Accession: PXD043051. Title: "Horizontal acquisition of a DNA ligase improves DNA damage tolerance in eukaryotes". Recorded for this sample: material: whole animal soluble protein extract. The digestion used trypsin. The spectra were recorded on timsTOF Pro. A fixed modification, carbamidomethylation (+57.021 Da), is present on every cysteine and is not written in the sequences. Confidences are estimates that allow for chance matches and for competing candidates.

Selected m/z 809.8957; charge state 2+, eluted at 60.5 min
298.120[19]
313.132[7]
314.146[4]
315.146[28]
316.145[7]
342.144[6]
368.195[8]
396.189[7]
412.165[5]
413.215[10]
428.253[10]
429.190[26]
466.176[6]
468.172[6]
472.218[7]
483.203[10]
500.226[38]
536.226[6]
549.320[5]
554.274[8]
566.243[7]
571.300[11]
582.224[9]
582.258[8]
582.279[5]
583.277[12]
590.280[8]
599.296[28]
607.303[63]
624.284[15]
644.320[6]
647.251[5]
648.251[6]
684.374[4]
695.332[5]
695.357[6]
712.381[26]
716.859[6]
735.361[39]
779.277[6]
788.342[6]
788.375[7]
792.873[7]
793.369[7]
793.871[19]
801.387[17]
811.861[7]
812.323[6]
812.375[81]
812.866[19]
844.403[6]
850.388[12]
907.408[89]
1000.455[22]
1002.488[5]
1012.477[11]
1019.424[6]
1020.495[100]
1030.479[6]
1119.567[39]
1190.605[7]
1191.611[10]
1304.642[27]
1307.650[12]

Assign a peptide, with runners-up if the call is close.
WQNAVLGN[Deamidated]QPGMFR
Confidence: strong, 95%

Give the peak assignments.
{"607.30": "y5", "735.36": "y6", "850.39": "y7", "907.41": "y8", "1020.50": "y9", "1119.57": "y10", "1190.61": "y11", "1304.64": "y12", "716.86": "y13 2+", "315.15": "b2", "429.19": "b3", "500.23": "b4", "599.30": "b5", "712.38": "b6", "1012.48": "b9", "590.28": "y5-NH3", "644.32": "y12-NH3 2+", "298.12": "b2-NH3", "412.17": "b3-NH3", "483.20": "b4-NH3", "695.36": "b6-NH3", "571.30": "a5", "801.39": "precursor-NH3 2+", "314.15": "internal QNA", "413.22": "internal QNAV"}